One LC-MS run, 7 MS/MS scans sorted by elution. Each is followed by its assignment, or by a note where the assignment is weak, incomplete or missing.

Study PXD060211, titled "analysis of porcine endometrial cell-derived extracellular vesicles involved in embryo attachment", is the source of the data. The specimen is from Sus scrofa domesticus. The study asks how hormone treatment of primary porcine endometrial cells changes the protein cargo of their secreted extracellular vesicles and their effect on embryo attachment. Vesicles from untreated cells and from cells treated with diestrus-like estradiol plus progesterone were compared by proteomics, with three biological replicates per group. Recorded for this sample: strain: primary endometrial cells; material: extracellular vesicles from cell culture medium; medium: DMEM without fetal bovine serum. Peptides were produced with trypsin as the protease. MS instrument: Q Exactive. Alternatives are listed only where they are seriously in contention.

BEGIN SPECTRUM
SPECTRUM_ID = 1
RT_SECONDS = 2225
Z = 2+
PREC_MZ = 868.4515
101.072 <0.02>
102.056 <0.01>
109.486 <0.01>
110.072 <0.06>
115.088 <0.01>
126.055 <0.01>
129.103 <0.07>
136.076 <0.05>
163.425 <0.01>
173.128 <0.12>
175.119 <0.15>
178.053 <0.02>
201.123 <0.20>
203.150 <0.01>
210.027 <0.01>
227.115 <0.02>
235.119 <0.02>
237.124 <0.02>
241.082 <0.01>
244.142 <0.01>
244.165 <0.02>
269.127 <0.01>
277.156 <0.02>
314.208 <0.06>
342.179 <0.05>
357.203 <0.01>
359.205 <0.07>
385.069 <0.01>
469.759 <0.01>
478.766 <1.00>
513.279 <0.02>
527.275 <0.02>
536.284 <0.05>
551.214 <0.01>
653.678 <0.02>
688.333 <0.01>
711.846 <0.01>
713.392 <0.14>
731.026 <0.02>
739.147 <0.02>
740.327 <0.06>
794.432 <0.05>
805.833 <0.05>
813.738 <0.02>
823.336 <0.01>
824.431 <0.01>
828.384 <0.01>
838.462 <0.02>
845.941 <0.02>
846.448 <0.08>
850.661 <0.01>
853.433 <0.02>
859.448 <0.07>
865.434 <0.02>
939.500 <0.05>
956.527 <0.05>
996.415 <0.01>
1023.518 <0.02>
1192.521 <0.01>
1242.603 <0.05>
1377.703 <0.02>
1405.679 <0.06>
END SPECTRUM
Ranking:
* TVIYSTN[+0.9840]SRPTGVPSR (confidence 90%)
PTMs: deamidation on N7
Elemental formula: C74H122N22O26
Mass error: -0.9 ppm
Bond coverage: 7 of 15
Precursor neutral mass: 1734.888 Da
Peak labels: 136.076 imm Y | 173.128 a2 | 175.119 y1 | 201.123 b2 | 244.142 y2-H2O | 277.156 internal IY | 314.208 b3 | 342.179 y3-NH3 | 359.205 y3 | 469.759 y9-H2O²⁺ | 478.766 y9²⁺ | 527.275 y10-H2O²⁺ | 536.284 y10²⁺ | 711.846 y13²⁺ | 713.392 y7 | 859.448 parent-H2O²⁺ | 939.500 y9-NH3 | 956.527 y9 | 1023.518 b9 | 1242.603 y12-NH3 | 1377.703 b13 | 1405.679 y13-NH3

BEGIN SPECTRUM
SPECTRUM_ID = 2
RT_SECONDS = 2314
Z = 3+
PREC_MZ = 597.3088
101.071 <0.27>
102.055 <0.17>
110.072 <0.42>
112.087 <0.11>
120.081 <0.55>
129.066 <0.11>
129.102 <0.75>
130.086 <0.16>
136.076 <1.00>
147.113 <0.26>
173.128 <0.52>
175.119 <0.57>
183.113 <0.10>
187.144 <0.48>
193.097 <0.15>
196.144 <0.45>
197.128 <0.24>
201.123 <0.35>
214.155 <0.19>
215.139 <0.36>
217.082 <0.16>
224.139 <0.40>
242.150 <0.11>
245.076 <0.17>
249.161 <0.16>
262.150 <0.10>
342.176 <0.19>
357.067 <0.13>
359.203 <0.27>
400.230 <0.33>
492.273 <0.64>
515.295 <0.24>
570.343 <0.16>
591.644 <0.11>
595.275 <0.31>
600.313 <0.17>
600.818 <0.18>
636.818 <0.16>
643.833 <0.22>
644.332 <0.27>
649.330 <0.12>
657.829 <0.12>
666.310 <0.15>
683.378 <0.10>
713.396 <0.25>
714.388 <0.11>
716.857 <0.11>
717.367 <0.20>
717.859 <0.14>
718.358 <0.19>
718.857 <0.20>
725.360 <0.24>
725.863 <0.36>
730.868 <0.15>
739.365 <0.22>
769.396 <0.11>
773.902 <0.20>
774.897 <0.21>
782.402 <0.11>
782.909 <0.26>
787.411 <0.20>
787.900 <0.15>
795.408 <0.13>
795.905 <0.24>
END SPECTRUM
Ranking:
* TVIYNTNS[+27.9949]RPTGVPSR (confidence 25%)
* TVIYNT[+27.9949]NSRPTGVPSR (confidence 15%)
Precursor neutral mass: 1788.905 Da
Peak labels (top candidate): 112.087 imm R-NH3 | 136.076 imm Y | 173.128 a2 | 175.119 y1 | 183.113 b2-H2O | 201.123 b2 | 262.150 y2 | 342.176 y3-NH3 | 359.203 y3 | 515.295 y5 | 591.644 parent-NH3³⁺ | 600.313 y11²⁺ | 600.818 y11²⁺ M+1 | 657.829 b12-H2O²⁺ | 713.396 y7 | 795.408 y14²⁺ | 795.905 y14²⁺ M+1

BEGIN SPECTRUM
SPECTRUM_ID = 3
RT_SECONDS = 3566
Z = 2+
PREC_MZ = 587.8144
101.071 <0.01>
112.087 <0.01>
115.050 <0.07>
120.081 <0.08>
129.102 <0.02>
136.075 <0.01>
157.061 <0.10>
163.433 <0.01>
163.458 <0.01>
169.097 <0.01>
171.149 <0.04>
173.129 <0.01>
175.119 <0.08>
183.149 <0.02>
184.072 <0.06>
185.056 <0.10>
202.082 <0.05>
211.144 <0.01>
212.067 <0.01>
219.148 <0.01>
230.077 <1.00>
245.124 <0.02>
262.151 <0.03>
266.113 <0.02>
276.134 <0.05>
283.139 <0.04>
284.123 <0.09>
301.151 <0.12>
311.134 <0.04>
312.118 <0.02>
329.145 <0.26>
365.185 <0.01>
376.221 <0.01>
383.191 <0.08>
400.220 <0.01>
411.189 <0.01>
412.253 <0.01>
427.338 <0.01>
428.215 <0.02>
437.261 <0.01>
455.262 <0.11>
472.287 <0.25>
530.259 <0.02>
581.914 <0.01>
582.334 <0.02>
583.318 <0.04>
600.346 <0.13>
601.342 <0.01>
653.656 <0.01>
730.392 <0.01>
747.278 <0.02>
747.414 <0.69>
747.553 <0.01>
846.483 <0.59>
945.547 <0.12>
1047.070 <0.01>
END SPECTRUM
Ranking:
* NN[+0.9840]VVFQPISR (confidence 85%)
* N[+0.9840]NVVFQPISR (confidence 10%)
PTMs: deamidation on N2
Elemental formula: C52H83N15O16
Mass error: +0.0 ppm
Bond coverage: 7 of 9
Precursor neutral mass: 1173.614 Da
Peak labels (top candidate): 101.071 imm Q | 112.087 imm R-NH3 | 120.081 imm F | 175.119 y1 | 183.149 internal PI-CO | 202.082 a2 | 211.144 internal PI | 212.067 b2-H2O | 230.077 b2 | 245.124 y2-NH3 | 262.151 y2 | 276.134 internal FQ | 301.151 a3 | 311.134 b3-H2O | 312.118 b3-NH3 | 329.145 b3 | 400.220 a4 | 411.189 b4-NH3 | 428.215 b4 | 455.262 y4-NH3 | 472.287 y4 | 582.334 y5-H2O | 583.318 y5-NH3 | 600.346 y5 | 730.392 y6-NH3 | 747.414 y6 | 846.483 y7 | 945.547 y8

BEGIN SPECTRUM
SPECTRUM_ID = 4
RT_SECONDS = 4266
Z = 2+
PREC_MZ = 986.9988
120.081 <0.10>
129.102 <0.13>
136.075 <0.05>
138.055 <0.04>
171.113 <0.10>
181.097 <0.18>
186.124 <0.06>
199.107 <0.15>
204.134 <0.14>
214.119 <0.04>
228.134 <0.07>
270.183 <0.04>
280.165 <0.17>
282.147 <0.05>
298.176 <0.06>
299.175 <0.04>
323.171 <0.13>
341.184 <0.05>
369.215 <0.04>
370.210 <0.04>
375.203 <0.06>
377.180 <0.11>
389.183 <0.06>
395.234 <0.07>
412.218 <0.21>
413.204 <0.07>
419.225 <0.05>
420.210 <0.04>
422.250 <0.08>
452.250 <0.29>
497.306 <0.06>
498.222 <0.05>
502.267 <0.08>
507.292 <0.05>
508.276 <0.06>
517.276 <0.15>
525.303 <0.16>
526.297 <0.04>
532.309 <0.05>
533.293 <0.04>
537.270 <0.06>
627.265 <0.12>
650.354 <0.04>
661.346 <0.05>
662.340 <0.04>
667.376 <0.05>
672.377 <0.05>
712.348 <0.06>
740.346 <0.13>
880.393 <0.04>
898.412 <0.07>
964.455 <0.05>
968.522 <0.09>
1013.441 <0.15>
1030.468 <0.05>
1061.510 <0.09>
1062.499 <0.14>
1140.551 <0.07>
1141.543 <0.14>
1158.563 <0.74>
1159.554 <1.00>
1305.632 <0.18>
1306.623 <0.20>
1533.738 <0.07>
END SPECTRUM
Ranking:
* AAPTVNLFPPSSEELGTN[+0.9840]K (confidence 70%)
Precursor neutral mass: 1971.983 Da
Peak labels: 120.081 imm F | 129.102 y1-H2O | 280.165 internal PTV-H2O | 282.147 internal PPS | 298.176 internal PTV | 323.171 b4-H2O | 341.184 b4 | 369.215 internal APTV | 375.203 internal NLF | 412.218 internal PTVN | 420.210 y4 | 498.222 internal PPSSE | 525.303 internal PTVNL | 533.293 y5 | 537.270 b6-NH3 | 627.265 internal PPSSEE | 650.354 b7-NH3 | 662.340 y6 | 667.376 b7 | 672.377 internal PTVNLF | 1062.499 y10 | 1141.543 y11-H2O | 1159.554 y11 | 1306.623 y12 | 1533.738 y14

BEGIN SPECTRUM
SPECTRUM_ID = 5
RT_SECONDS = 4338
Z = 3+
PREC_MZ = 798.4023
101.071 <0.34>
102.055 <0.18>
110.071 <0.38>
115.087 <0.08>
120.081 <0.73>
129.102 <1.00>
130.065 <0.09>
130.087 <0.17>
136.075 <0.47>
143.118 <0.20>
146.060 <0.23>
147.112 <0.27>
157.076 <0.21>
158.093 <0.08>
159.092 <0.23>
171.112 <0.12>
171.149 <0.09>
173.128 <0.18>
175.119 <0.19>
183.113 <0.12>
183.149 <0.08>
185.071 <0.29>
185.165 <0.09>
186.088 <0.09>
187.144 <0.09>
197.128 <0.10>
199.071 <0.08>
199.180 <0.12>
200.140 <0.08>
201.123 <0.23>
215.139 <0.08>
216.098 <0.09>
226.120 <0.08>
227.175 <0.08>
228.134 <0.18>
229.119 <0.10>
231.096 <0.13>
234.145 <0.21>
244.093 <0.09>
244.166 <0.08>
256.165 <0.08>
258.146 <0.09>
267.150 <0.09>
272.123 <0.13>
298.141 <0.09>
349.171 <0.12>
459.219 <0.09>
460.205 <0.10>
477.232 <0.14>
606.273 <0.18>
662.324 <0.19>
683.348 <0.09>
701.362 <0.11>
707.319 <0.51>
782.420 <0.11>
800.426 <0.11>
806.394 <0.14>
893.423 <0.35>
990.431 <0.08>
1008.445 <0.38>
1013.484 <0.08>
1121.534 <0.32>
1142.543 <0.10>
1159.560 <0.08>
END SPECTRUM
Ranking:
* W[+15.9949]KVDGVVQSSGILDSVTEQDSK (confidence 60%)
Precursor neutral mass: 2392.185 Da
Peak labels: 101.071 imm Q | 102.055 imm E | 129.102 y1-H2O | 130.087 y1-NH3 | 147.112 y1 | 159.092 imm W | 234.145 y2 | 256.165 internal GVV | 258.146 internal SGI | 272.123 internal VDG | 349.171 y3 | 459.219 y4-H2O | 460.205 y4-NH3 | 477.232 y4 | 606.273 y5 | 683.348 b6-H2O | 701.362 b6 | 707.319 y6 | 782.420 b7-H2O | 800.426 b7 | 806.394 y7 | 893.423 y8 | 990.431 y9-H2O | 1008.445 y9 | 1121.534 y10 | 1142.543 b11-NH3 | 1159.560 b11

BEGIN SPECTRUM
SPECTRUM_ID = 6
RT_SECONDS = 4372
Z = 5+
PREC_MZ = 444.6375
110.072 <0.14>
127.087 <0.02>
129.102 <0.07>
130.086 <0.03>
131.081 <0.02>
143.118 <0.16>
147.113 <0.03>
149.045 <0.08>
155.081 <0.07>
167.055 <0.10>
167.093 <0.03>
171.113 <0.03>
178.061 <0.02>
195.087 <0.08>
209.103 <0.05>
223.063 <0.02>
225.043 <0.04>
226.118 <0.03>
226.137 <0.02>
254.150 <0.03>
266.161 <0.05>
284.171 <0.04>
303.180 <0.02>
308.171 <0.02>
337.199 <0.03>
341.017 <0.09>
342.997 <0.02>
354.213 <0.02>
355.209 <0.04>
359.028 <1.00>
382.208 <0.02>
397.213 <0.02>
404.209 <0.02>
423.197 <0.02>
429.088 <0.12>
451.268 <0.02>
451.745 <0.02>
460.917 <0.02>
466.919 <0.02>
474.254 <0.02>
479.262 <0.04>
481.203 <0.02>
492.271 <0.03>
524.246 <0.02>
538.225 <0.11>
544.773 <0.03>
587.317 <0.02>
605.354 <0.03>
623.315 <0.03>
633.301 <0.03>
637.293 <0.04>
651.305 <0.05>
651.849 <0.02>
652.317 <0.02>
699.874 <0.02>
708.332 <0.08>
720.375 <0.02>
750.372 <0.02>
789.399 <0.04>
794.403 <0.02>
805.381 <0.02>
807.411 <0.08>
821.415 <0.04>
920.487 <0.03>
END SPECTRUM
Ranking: not identified
Precursor neutral mass: 2218.151 Da

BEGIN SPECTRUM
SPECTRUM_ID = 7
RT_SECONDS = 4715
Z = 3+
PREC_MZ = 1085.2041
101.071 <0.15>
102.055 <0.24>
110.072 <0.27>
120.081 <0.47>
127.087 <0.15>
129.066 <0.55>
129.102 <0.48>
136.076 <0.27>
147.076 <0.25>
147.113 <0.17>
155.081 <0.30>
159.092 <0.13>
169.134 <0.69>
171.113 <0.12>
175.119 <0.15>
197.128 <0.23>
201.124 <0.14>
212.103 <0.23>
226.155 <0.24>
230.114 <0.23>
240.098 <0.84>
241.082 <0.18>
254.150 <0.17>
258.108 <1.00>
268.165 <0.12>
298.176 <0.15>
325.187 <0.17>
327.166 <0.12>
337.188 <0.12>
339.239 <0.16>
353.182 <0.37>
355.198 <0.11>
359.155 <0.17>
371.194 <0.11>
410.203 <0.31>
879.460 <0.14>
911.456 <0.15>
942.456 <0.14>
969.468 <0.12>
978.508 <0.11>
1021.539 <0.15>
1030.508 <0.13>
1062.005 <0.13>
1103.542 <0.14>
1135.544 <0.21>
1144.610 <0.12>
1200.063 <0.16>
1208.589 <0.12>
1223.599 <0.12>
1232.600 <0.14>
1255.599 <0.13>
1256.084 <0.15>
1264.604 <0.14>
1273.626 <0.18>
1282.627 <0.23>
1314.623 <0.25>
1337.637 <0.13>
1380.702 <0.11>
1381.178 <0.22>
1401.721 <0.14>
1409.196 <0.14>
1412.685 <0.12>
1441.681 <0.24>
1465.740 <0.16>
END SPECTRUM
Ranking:
* EQLGPVTQEFWDNLEKETEALRQEM[+15.9949]SK via the M+2 peak (confidence 90%)
PTMs: oxidation on M25
Elemental formula: C140H219N37O50S
Bond coverage: 13 of 26
Precursor neutral mass: 3252.590 Da (M+2 peak)
Peak labels: 101.071 imm Q | 102.055 a1 | 120.081 imm F | 127.087 internal GP-CO | 129.102 y1-H2O | 147.113 y1 | 155.081 internal GP | 159.092 imm W | 169.134 internal PV-CO | 171.113 internal LG | 197.128 internal PV | 201.124 internal VT | 230.114 a2 | 240.098 b2-H2O | 241.082 b2-NH3 | 254.150 internal GPV | 258.108 b2 | 268.165 internal LGP | 298.176 internal PVT | 353.182 b3-H2O | 355.198 internal GPVT | 359.155 internal TQE | 371.194 b3 | 410.203 b4-H2O | 879.460 y15-CH4SO²⁺ | 911.456 y15²⁺ | 978.508 y8 | 1062.005 y17²⁺ | 1103.542 y18-CH4SO²⁺ | 1135.544 y18²⁺ | 1200.063 y19²⁺ | 1208.589 y10 | 1282.627 y21-CH4SO²⁺ | 1314.623 y21²⁺ | 1337.637 y11 | 1412.685 y23²⁺ | 1465.740 y12